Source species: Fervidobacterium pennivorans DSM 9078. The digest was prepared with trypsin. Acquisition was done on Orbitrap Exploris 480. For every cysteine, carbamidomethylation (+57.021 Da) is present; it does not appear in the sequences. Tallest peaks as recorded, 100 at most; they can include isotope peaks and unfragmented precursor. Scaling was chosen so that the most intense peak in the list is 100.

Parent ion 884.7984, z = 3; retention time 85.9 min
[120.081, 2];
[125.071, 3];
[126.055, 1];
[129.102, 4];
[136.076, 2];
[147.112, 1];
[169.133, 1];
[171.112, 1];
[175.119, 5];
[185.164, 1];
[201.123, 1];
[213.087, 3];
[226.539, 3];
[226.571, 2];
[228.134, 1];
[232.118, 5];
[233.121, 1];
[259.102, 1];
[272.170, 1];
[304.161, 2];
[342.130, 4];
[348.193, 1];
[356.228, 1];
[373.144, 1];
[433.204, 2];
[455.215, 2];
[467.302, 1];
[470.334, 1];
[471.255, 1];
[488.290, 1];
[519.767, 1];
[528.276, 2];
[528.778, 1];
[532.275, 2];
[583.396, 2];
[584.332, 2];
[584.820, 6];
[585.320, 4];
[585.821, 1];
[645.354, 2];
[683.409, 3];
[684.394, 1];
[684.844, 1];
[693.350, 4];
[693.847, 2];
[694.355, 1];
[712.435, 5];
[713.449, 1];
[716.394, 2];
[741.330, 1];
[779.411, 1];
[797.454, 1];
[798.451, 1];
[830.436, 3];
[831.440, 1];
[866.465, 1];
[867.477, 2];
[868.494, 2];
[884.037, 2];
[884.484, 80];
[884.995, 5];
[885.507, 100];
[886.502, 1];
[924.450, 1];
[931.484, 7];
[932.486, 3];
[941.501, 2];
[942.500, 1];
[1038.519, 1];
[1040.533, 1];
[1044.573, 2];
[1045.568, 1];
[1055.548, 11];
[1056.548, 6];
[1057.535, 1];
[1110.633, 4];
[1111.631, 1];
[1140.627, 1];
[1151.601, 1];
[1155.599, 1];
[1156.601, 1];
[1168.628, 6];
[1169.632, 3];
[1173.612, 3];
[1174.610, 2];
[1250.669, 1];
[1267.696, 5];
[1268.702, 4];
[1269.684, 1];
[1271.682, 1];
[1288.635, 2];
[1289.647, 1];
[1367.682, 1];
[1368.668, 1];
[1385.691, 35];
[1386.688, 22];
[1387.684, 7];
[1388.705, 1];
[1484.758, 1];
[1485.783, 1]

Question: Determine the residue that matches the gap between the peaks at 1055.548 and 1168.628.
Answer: The spacing of 113.080 matches leucine or isoleucine (L/I), whose residue mass is 113.084.

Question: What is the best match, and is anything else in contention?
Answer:
1. KVQDIVNSGNLVPDELTNALVEER | high, 99%

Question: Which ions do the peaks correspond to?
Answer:
ion	m/z
y(1)	175.119
y(2)	304.161
y(3)	433.204
y(4)	532.275
y(5)	645.354
y(6)	716.394
y(7)	830.436
y(8)	931.484
y(9)	1044.573
y(10)	1173.612
y(11)	1288.635
y(12)	1385.691
y(12)^2	693.350
y(13)	1484.758
b(3)	356.228
b(4)	471.255
b(5)	584.332
b(6)	683.409
b(7)	797.454
b(9)	941.501
b(10)	1055.548
b(10)^2	528.276
b(11)	1168.628
b(11)^2	584.820
b(12)	1267.696
y(10)-H2O	1155.599
y(12)-H2O	1367.682
y(12)-NH3	1368.668
y(12)-NH3^2	684.844
b(8)-H2O	866.465
b(10)-NH3	1038.519
b(10)-NH3^2	519.767
b(11)-NH3	1151.601
b(12)-NH3	1250.669
PD internal	213.087
VQ internal	228.134
NSG internal	259.102
PDE internal	342.130
NSGN internal	373.144
PDEL internal	455.215
b(10)^2 13C	528.778
b(11)^2 13C	585.320
b(11)^2 13C2	585.821
y(12)^2 13C	693.847
y(12)^2 13C2	694.355
b(7) 13C	798.451
y(7) 13C	831.440
y(8) 13C	932.486
b(9) 13C	942.500
y(9) 13C	1045.568
b(10) 13C	1056.548
y(10)-H2O 13C	1156.601
b(11) 13C	1169.632
y(10) 13C	1174.610
b(12) 13C	1268.702
y(11) 13C	1289.647
y(12) 13C	1386.688
y(12) 13C2	1387.684

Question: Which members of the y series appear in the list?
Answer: y1, y2, y3, y4, y5, y6, y7, y8, y9, y10, y11, y12 and y13.

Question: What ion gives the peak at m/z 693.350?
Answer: m/z 693.350, ion y(12)^2, the last 12 residues (PDELTNALVEER), charge 2+.

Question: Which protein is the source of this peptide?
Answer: Adenylate kinase (adk, H9UD76), residues 48 to 71.